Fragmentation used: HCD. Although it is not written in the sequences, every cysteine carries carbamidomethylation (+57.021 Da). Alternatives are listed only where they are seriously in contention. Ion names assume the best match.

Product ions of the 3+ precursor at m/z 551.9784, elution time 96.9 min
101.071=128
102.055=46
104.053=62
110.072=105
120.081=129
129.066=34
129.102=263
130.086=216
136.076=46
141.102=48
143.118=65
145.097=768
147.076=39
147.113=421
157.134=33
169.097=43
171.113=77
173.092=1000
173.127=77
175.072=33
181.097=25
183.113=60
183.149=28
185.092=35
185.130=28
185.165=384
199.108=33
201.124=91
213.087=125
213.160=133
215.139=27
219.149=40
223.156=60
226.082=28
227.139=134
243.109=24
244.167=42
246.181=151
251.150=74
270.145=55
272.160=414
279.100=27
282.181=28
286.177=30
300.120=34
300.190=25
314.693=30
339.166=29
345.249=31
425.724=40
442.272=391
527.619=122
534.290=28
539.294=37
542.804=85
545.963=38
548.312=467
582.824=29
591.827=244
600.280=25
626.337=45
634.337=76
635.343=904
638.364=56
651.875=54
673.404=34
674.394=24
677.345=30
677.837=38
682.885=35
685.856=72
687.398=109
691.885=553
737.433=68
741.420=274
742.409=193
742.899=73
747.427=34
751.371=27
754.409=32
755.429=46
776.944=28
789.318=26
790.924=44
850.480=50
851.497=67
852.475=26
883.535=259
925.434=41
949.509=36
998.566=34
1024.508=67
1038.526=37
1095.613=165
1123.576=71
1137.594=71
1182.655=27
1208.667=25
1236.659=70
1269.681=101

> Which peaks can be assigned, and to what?
mz,ion
147.11,y1 +K
246.18,y2 +V
345.25,y3 +V
173.13,y3++
883.54,y8
442.27,y8++
998.57,y9 +D
1095.61,y10 +P
548.31,y10++
1182.66,y11 +S
591.83,y11++
1269.68,y12 +S
635.34,y12++
691.89,y13++ +I
741.42,y14++ +V
776.94,y15++ +A
173.09,b2 +TA
272.16,b3 +V
754.41,b15++
129.10,y1-H2O
130.09,y1-NH3
582.82,y11-H2O++
626.34,y12-H2O++
682.89,y13-H2O++
145.10,a2
244.17,a3
143.12,int AV-CO
147.08,int SS-CO
171.11,int AV
175.07,int SS
183.11,int IS-H2O
185.09,int SP
185.17,int VI-CO
201.12,int IS
213.09,int PD
213.16,int VI
282.18,int VIS-H2O
300.12,int SPD
300.19,int VIS
539.29,int PVRGE
638.36,int PVRGEV
102.06,immonium E

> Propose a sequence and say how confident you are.
TAVISSPDPVRGEVVK - high, 99%